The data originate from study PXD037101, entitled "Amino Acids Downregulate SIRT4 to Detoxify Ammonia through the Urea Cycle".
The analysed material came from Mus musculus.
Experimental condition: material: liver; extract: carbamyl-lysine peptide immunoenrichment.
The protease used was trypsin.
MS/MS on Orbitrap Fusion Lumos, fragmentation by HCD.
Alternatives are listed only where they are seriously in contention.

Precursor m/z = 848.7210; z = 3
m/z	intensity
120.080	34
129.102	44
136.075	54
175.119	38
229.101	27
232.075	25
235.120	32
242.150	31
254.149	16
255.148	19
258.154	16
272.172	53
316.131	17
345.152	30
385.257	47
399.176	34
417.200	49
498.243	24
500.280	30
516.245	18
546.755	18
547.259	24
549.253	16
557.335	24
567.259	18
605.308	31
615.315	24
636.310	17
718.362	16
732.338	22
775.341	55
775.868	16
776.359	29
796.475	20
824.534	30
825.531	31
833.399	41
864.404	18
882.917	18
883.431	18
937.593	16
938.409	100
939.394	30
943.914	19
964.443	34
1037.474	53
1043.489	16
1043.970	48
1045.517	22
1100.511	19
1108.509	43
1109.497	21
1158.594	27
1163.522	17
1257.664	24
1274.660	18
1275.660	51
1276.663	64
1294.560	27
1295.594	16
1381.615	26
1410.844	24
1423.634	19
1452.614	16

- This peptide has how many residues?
  The peptide is 23 residues long.

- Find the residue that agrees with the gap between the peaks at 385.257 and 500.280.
  The separation is 115.023, consistent with aspartate (D) at residue mass 115.027.

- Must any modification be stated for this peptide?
  Yes. What should be reported: carbamidomethylation on C18.

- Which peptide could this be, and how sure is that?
  PMPHLAADMQASGEAVYC(cam)DDIPR [90%]

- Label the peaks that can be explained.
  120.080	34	unassigned
129.102	44	unassigned
136.075	54	imm. Y
175.119	38	y1
229.101	27	b2
232.075	25	unassigned
235.120	32	internal PH
242.150	31	unassigned
254.149	16	unassigned
255.148	19	y2-NH3
258.154	16	unassigned
272.172	53	y2
316.131	17	unassigned
345.152	30	unassigned
385.257	47	y3
399.176	34	unassigned
417.200	49	b8 2+
498.243	24	unassigned
500.280	30	y4
516.245	18	unassigned
546.755	18	b10 2+
547.259	24	b10 2+ iso1
549.253	16	unassigned
557.335	24	unassigned
567.259	18	unassigned
605.308	31	internal PHLAAD
615.315	24	y5
636.310	17	unassigned
718.362	16	b7
732.338	22	unassigned
775.341	55	y6
775.868	16	unassigned
776.359	29	unassigned
796.475	20	unassigned
824.534	30	unassigned
825.531	31	unassigned
833.399	41	b8
864.404	18	unassigned
882.917	18	unassigned
883.431	18	unassigned
937.593	16	unassigned
938.409	100	y7
939.394	30	unassigned
943.914	19	unassigned
964.443	34	b9
1037.474	53	y8
1043.489	16	unassigned
1043.970	48	unassigned
1045.517	22	unassigned
1100.511	19	unassigned
1108.509	43	y9
1109.497	21	unassigned
1158.594	27	unassigned
1163.522	17	b11
1257.664	24	unassigned
1274.660	18	unassigned
1275.660	51	unassigned
1276.663	64	unassigned
1294.560	27	y11
1295.594	16	unassigned
1381.615	26	y12
1410.844	24	unassigned
1423.634	19	unassigned
1452.614	16	y13

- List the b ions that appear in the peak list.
  b2, b7, b8, b9, b10 and b11.

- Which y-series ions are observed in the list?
  y1, y2, y3, y4, y5, y6, y7, y8, y9, y11, y12 and y13.